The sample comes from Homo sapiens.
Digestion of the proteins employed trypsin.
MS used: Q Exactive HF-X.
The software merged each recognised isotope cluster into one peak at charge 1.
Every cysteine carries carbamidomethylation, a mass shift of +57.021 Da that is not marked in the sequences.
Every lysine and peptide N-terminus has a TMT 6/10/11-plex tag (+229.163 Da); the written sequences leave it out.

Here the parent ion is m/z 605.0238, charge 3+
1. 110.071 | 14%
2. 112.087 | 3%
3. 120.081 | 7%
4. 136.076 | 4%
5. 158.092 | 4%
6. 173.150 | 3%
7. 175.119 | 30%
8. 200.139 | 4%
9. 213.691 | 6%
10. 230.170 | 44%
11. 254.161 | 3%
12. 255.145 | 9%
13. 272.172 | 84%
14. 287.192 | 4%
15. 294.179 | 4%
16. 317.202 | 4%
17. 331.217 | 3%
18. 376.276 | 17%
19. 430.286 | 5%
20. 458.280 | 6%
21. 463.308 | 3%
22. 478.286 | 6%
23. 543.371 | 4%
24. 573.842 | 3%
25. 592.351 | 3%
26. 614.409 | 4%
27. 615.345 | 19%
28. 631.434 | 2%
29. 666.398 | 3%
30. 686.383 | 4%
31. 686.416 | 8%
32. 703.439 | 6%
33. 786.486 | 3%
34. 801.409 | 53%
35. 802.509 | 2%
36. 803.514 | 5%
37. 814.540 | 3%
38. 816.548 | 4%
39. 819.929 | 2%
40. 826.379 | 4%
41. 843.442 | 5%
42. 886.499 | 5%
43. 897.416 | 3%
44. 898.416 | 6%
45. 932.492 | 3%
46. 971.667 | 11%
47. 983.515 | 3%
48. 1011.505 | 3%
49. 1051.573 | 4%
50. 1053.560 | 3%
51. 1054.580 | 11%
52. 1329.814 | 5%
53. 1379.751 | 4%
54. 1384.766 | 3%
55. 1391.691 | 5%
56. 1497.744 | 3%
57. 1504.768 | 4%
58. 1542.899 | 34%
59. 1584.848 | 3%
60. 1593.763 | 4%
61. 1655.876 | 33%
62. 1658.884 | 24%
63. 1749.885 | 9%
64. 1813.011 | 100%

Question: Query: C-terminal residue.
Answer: Arginine [R].

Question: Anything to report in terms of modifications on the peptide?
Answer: No modification to report.

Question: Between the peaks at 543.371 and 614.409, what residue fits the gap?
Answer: The difference is 71.038, which corresponds to alanine (A), residue mass 71.037.

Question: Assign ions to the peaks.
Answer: {"y1 +R": 175.119, "y2 +P": 272.172, "b1 +S": 317.202, "b2 +I": 430.286, "b3 +L": 543.371, "b4 +A": 614.409, "b5 +K": 971.667, "b9": 1329.814, "y1-17": 158.092, "y2-18": 254.161, "y2-17": 255.145, "immonium R-17": 112.087, "cleaved tag": 230.170}

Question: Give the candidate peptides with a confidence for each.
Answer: {"SILAKPSSSPDPR": "99%"}